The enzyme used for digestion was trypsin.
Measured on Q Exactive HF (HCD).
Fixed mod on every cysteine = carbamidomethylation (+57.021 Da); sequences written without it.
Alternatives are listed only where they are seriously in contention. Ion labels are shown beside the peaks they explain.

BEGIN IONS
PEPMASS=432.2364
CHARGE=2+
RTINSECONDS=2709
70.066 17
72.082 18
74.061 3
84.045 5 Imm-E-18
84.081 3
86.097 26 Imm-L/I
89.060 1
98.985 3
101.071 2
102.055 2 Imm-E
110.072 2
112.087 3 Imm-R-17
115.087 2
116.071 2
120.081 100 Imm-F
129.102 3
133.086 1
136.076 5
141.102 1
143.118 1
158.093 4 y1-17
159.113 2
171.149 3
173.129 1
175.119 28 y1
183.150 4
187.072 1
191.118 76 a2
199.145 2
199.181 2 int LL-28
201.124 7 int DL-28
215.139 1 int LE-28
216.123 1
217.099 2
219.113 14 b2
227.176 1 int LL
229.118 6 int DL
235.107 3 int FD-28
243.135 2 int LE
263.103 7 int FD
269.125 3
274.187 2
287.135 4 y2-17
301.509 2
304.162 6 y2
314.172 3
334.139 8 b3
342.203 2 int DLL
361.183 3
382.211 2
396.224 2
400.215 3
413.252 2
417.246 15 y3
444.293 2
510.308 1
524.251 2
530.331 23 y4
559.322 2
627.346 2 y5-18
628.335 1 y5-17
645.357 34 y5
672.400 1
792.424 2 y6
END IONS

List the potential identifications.
AFDLLER
Match probability: 0.99
Could also be: nothing close

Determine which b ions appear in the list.
b2 and b3.

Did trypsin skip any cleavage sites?
The peptide contains none.

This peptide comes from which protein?
IclR family transcriptional regulator (OGH68_30625, A0ABY6IHK0), residues 26 to 32.

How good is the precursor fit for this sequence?
The calculated m/z equals 432.2347; accordingly, the error equals +3.9 ppm.